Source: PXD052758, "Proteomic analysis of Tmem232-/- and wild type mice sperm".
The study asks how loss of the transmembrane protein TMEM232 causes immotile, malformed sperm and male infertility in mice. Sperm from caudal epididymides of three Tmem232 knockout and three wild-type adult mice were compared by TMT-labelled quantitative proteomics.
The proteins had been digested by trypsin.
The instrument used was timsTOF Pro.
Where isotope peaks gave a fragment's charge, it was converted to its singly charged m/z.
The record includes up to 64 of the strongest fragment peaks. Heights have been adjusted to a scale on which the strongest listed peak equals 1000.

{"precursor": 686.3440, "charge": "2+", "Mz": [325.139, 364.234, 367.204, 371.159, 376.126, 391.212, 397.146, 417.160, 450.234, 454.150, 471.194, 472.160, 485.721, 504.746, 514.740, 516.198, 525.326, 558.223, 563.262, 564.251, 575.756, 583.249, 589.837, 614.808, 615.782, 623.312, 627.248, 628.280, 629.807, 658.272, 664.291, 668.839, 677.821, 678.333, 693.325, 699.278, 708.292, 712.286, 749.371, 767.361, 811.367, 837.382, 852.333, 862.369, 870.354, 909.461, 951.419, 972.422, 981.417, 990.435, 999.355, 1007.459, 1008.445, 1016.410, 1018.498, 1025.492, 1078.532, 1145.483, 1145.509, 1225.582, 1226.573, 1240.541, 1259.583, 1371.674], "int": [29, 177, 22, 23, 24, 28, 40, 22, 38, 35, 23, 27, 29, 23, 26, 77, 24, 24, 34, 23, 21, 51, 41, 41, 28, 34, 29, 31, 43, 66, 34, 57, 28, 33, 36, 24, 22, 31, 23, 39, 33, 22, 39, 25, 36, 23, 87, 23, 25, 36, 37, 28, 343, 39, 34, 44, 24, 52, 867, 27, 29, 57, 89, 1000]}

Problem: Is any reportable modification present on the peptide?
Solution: No.

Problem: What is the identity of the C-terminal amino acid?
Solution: The residue is lysine (K).

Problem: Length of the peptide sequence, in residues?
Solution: Its length is 13 residues.

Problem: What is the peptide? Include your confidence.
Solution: IIHGSDSVESAEK
Certainty: 99%

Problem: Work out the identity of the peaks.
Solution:
ion	m/z
b3	364.234
internal HGSD	397.146
internal ESAE	417.160
y5	563.262
y11-H2O^2	564.251
b6	623.312
y12^2	629.807
precursor-NH3^2	677.821
y7	749.371
y9	951.419
y10-H2O	990.435
b10-H2O	1007.459
y10	1008.445
b10	1025.492
b11-H2O	1078.532
y11	1145.509
b12	1225.582
precursor	1371.674